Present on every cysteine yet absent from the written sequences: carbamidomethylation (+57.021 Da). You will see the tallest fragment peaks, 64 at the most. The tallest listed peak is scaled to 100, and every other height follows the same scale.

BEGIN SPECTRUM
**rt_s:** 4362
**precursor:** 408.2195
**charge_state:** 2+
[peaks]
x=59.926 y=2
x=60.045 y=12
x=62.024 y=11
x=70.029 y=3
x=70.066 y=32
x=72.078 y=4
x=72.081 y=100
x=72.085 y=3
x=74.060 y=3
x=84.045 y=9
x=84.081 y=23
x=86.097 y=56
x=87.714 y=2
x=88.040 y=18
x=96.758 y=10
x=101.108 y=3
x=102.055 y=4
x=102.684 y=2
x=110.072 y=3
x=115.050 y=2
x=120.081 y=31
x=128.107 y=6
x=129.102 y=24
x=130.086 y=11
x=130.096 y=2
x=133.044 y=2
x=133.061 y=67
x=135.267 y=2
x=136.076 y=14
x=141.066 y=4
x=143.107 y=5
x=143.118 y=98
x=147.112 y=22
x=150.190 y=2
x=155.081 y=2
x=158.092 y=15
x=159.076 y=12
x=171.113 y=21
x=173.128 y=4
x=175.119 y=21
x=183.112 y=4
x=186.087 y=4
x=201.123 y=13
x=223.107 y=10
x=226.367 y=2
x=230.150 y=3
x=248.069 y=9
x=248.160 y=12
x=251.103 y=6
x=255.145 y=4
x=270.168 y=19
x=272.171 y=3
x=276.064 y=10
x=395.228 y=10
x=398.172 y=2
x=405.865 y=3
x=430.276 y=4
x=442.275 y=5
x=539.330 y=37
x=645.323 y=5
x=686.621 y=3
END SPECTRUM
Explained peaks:
y1 147.112
y2 248.160
y3 395.228
y5 645.323
b2 171.113
y1-H2O 129.102
y1-NH3 130.086
a2 143.118
a3 230.150
int(SYF) 398.172
imm(S) 60.045
imm(V) 72.081
imm(T) 74.060
imm(K-NH3) 84.081
imm(K) 101.108
imm(F) 120.081
imm(Y) 136.076
First choice: AVSYFTK, 0.90
PTMs: none; Mass error: +2.4 ppm; Share of listed intensity explained: 47%; Source protein: Clathrin heavy chain (TRIADDRAFT_51044, B3SAN9); Precursor neutral mass: 814.424 Da; Stretches of unproven order: A1-V2, S3-Y4

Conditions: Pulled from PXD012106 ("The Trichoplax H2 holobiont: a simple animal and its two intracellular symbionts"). The specimen is from Trichoplax sp. H2. Sample details: material: whole animals. Digestion enzyme: trypsin. Instrument = Q Exactive; fragmentation = HCD.